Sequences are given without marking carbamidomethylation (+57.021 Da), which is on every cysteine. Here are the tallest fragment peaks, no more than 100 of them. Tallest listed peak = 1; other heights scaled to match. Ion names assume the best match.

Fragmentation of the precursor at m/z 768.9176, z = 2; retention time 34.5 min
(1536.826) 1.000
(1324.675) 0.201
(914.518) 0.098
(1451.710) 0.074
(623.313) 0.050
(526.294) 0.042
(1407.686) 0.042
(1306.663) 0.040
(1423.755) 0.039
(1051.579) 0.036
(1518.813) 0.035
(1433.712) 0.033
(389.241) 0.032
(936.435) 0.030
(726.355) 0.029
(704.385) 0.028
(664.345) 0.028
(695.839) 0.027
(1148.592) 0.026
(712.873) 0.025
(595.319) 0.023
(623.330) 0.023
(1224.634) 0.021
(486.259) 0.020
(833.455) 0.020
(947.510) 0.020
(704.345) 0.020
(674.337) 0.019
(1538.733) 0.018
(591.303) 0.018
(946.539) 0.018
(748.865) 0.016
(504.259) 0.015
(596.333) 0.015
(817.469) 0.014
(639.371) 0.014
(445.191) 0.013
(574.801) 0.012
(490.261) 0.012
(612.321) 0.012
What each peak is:
mz,ion
389.241,y3
445.191,int(SDLE)
486.259,b5
504.259,y4
526.294,y9^2
574.801,b11^2
591.303,y5
595.319,a6
612.321,y11^2
623.313,b6
639.371,int(PLLSDL)
704.385,y6
817.469,y7
833.455,b8
914.518,y8
946.539,b9
1051.579,y9
1148.592,b11
1306.663,y12-18
1324.675,y12
1423.755,y13
1536.826,precursor
Best candidate: LVTGDHPLLSDLEK 99%
Modifications: none
Formula: C68H113N17O23
Calculated monoisotopic mass: 1535.8195 Da
Backbone bonds with an ion: 10 of 13
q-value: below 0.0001
Species: Caulobacter vibrioides
Precursor neutral mass: 1535.821 Da

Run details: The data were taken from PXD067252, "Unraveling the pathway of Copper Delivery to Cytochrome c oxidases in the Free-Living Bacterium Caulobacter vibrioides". Sampled organism(s): Caulobacter vibrioides NA1000. Experimental condition: strain: NA1000; material: whole cells. Protease: trypsin. The instrument used was timsTOF Pro.